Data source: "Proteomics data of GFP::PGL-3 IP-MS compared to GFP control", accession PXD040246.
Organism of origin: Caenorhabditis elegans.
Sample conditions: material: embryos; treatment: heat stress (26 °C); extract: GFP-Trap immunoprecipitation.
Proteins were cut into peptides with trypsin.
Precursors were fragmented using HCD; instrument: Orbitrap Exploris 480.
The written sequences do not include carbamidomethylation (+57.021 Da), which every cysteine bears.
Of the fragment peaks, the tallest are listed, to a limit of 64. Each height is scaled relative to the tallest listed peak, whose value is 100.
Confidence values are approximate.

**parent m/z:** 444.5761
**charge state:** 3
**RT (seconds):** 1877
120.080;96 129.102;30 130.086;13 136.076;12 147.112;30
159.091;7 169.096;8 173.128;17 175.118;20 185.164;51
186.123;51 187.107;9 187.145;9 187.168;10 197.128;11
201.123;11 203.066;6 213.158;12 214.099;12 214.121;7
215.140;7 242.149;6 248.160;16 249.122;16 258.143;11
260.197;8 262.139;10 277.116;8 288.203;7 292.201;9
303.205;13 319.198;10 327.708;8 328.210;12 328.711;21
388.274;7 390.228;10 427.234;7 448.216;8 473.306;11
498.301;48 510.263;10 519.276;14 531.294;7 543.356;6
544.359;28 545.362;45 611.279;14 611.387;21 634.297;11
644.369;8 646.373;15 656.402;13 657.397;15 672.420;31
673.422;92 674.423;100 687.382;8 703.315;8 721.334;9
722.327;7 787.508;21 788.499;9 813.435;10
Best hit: LRLDLSDEAATK - secure
PTMs: none; Formula: C56H98N16O21; Mass error: -2.1 ppm; Bond coverage: 8 of 11; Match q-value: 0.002; Protein: Phosphatidylinositol 3-kinase catalytic subunit type 3 (vps-34, Q9TXI7); Residues: 861-872; Organism: Caenorhabditis elegans; Precursor neutral mass: 1330.706 Da
Peak assignments:
ion	m/z
y1-H2O	129.102
y1-NH3	130.086
y1	147.112
y4-NH3^2	187.107
y2	248.160
y3	319.198
y4	390.228
b4	498.301
y5	519.276
b5	611.387
y6	634.297
y7-H2O	703.315
y7	721.334
b7	813.435